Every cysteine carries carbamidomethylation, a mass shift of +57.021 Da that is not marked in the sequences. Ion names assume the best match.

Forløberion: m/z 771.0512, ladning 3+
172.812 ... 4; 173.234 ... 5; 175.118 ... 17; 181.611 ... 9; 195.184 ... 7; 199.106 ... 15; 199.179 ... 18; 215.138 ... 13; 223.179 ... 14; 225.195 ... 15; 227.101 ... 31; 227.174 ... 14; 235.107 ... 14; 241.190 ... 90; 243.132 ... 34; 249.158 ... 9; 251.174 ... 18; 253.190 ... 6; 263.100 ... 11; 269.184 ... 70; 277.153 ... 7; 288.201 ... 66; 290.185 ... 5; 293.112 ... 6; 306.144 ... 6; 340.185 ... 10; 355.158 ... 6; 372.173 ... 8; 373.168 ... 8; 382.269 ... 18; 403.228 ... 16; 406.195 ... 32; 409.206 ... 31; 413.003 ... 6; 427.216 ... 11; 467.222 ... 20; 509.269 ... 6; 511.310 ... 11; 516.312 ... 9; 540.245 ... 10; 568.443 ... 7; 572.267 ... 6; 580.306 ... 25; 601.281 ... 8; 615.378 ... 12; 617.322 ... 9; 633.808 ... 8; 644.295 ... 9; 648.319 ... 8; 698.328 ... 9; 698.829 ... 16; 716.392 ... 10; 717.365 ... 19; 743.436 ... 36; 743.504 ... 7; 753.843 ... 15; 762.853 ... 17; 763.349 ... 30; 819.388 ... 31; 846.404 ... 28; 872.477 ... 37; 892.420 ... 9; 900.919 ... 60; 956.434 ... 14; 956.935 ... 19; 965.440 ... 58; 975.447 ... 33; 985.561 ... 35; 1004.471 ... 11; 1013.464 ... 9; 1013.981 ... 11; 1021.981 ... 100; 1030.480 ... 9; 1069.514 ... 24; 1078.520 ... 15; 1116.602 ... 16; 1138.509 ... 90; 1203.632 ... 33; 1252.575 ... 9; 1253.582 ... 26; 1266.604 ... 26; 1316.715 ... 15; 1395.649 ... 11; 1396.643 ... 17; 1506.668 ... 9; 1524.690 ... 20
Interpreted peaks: y15++ (1021.981), y8 (1138.509), a2 (241.190), b2 (269.184), y13++ (900.919), y14++ (965.440), internal LE (243.132), y7 (975.447), internal LEY (406.195), y12++ (819.388), y11++ 13C (763.349), y6 (846.404), y9 (1266.604), y4 (580.306), y16-H2O++ (1069.514), y11 (1524.690), y3 (467.222), y5 (717.365), y14-NH3++ (956.935), b2-H2O (251.174), internal LL-CO (199.179), b3 (382.269), y1 (175.118), y10 13C (1396.643), y11++ (762.853), y16++ (1078.520), y11-H2O++ (753.843), y14-H2O++ (956.434), internal LL (227.174), internal LE-CO (215.138), b4 (511.310), y10 (1395.649), y15-NH3++ (1013.464), y10++ (698.328), internal YL-CO (249.158), y11-H2O (1506.668), internal LEE (372.173), y9++ (633.808), internal YL (277.153), internal EY (293.112)
Peptide matches: {"[+42.0106]-LLLEYLEEKYEEHLYER": "75%"}
Neutral mass: 2310.132 Da

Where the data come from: Biological source: Mus musculus. Sample conditions: material: neutrophils; treatment: fMLP; bait GST-Rac1-G15A; extract: GST-Rac1-G15A pull-down, high-pH reversed-phase fractions. Proteolytic enzyme: trypsin. Spectra were acquired by HCD fragmentation; the instrument was Orbitrap Fusion Lumos.